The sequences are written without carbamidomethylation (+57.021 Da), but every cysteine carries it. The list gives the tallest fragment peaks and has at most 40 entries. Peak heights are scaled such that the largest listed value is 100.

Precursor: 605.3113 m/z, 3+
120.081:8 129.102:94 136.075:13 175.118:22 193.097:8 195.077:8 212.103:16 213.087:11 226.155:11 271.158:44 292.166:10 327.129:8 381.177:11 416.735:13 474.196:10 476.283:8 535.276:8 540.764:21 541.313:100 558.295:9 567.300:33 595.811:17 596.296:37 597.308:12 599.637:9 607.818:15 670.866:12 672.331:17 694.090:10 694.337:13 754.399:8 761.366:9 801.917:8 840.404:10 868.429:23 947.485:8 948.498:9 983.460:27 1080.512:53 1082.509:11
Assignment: NPDFKPPADYKPPATR
Match probability: 99%
Modified residues: none | Molecular formula: C83H124N22O24 | Intensity explained: 46% | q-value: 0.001 | Protein: Splicing factor 1 (Sf1, Q64213) | Residues: 120-135 | Observed mass: 1812.912 Da | Order not shown by the fragments: K5-P6, P7-A8, Y10-K11, P12-T15
Peak annotations: 120.081: Imm-F, 136.075: Imm-Y, 175.118: y1, 195.077: b2-NH3, 212.103: b2, 271.158: y5(2+), 327.129: b3, 381.177: int. PPAD, 416.735: y7(2+), 474.196: b4, 541.313: y5, 558.295: y10(2+), 567.300: y15(3+), 599.637: prec-NH3(3+), 670.866: y12(2+), 672.331: int. PPADYK, 761.366: b14-NH3(2+), 801.917: y14(2+), 947.485: y8

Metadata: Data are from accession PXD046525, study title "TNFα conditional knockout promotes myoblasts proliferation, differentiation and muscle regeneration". Taxonomy: Mus musculus. The sample: material: primary myoblasts; genotype: floxed control (Tnf flox); time: 2 days differentiation; extract: nuclear protein fraction. Peptides were produced with trypsin as the protease. Measured on Orbitrap Exploris 480 (HCD).